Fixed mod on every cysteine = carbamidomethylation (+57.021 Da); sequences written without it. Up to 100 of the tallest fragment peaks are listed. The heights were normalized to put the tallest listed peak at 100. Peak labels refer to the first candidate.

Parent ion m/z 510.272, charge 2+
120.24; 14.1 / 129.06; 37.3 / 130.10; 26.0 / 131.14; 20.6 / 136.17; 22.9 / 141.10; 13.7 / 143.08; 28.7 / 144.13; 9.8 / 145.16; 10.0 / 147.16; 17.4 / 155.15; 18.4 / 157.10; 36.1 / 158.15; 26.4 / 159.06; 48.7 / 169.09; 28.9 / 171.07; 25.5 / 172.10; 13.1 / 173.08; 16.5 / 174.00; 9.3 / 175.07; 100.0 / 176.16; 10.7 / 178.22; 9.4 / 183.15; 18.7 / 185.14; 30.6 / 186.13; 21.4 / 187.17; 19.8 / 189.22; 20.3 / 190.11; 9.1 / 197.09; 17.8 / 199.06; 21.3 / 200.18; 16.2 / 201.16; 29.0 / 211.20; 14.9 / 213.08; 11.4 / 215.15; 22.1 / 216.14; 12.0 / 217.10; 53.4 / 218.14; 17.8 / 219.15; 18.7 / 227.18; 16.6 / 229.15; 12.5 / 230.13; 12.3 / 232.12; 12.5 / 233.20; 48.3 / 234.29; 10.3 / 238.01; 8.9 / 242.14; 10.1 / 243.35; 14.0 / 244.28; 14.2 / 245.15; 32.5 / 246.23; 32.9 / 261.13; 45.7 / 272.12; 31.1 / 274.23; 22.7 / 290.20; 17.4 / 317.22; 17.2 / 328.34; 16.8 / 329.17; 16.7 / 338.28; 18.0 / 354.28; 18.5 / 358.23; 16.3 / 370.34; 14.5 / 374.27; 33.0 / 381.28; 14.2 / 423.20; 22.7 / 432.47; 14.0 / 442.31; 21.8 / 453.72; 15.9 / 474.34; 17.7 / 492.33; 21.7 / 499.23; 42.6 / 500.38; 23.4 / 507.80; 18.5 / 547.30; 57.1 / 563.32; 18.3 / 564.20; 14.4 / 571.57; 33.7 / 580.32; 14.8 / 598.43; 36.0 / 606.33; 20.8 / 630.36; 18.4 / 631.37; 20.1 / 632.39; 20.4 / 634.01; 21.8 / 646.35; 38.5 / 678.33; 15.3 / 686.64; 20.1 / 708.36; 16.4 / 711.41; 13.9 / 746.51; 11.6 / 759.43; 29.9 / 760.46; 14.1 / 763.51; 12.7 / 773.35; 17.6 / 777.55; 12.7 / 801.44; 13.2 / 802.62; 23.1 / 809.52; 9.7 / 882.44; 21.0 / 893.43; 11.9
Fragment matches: 175.07: y1 +R | 547.30: y5 | 646.35: y6 +V | 759.43: y7 +I | 261.13: b2 +M(+15.99)L | 374.27: b3 +I | 157.10: y1-H2O | 233.20: a2 | 760.46: y7 M+1
First choice: M(+15.99)LIVPGSMR
How sure: fairly high, 95%
Monoisotopic mass: 1018.5304 Da
Bond coverage: 4 of 8
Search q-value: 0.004
Protein match: 3-isopropylmalate dehydratase large subunit (leuC, A0QUY9)
Species: Mycolicibacterium smegmatis
Order not fixed by the main ion series: M1-L2, P5-M8

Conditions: The sample material stems from Mycolicibacterium smegmatis. Recorded for this sample: material: whole cells; medium: Middlebrook 7H9; time: mid-exponential phase (OD600 0.8); genotype: wild type. Digestion: trypsin. Spectra were acquired on Orbitrap Fusion. Fragment tolerance: 0.5 m/z.